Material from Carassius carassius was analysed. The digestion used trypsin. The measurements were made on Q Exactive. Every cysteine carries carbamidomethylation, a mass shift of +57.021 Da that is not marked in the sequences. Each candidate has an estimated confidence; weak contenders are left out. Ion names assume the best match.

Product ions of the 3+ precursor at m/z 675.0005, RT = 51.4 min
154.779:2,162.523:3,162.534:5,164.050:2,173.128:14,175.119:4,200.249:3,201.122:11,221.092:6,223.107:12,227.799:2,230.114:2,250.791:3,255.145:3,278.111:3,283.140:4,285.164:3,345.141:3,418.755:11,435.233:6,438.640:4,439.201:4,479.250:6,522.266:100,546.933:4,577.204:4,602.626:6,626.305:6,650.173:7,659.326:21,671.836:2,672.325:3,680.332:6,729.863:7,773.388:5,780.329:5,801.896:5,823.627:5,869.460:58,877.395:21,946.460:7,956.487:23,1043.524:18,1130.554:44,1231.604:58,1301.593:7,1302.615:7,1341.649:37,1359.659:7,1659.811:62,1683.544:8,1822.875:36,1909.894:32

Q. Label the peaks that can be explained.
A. y4+ 522.266; y16+ 1659.811; y11+ 1231.604; y7+ 869.460; y10+ 1130.554; y12-H2O+ 1341.649; y17+ 1822.875; y18+ 1909.894; y8+ 956.487; y5+ 659.326; y9+ 1043.524; a2+ 173.128; b2+ 201.122; y12+ 1359.659; y13++ 729.863; y18-H2O++ 946.460; y7++ 435.233; int. YG 221.092; y12++ 680.332; y14++ 773.388; y15++ 801.896; y1+ 175.119; int. YGG 278.111; int. QT 230.114

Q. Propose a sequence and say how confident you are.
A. LSYGGSVQTSSSPIHPSYR
Conf.: 0.99